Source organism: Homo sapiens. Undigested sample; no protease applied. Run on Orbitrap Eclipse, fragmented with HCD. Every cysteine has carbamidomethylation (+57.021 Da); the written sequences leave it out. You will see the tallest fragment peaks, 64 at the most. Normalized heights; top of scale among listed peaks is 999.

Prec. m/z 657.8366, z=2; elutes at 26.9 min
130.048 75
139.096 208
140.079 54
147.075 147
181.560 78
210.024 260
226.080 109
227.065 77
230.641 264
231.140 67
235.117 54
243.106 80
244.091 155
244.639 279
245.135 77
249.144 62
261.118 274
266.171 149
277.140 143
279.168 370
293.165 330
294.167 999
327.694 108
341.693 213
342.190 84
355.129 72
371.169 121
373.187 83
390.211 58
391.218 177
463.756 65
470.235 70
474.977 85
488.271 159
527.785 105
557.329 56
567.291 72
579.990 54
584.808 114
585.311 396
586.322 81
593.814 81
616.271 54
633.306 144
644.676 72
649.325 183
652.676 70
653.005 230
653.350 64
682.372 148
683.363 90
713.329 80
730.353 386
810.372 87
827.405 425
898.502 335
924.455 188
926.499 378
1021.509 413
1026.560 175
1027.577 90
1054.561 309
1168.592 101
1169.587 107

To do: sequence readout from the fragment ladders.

Precursor (2+) at m/z 657.8366: neutral mass 1313.659 Da.

From a start of water plus a proton (19.018), the y ions read from the C-terminal end:
y1 147.075: +128.057 = Q
y2 261.118: +114.043 = N
y 633.306: +372.188 = an unassigned stretch
y 730.353: +97.047 = P
y 827.405: +97.052 = P
y 924.455: +97.050 = P
y 1021.509: +97.054 = P
Gap between the last y ion and the whole peptide (MH+): 293.16 = a gap that fits H + R (order open)

Here is the b series, read from the N-terminus and starting from a proton (1.007):
b2 294.167: +293.160 = a gap that fits H + R (order open)
b3 391.218: +97.051 = P
b4 488.271: +97.053 = P
b6 682.372: +194.101 = a mass that would fit P + P
b8 926.499: +244.127 = a gap that fits F + P, or L/I + M (order open)
b9 1054.561: +128.062 = Q
b10 1168.592: +114.031 = N
(MH+ - H2O) less the final b ion: 128.06 = Q

So far the sequence reads [gap 293.160]PPPP[gap 244.127]QNQ, with masses in place of the unread parts.

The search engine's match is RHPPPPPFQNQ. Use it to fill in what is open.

RH weighs 293.160, for the gap of 293.160.
PF weighs 244.121, for the gap of 244.127.
Whole peptide: calculated 1313.663 Da, measured 1313.659.

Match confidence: 0.99
Annotated peaks: y1-NH3 at 130.048, y1 at 147.075, internal HP at 235.117, y2-H2O at 243.106, y2-NH3 at 244.091, y2 at 261.118, a2 at 266.171, b2-NH3 at 277.140, b5++ at 293.165, b2 at 294.167, b6++ at 341.693, y3-H2O at 371.169, internal PFQ at 373.187, b3 at 391.218, b8++ at 463.756, internal PPFQ at 470.235, b4 at 488.271, b9++ at 527.785, internal PPPFQ at 567.291, b10++ at 584.808, y5-NH3 at 616.271, y5 at 633.306, prec-NH3++ at 649.325, b6 at 682.372, y6-NH3 at 713.329, y6 at 730.353, y7-NH3 at 810.372, y7 at 827.405, a8 at 898.502, y8 at 924.455, b8 at 926.499, y9 at 1021.509, a9 at 1026.560, b9 at 1054.561, b10 at 1168.592, b10 M+1 at 1169.587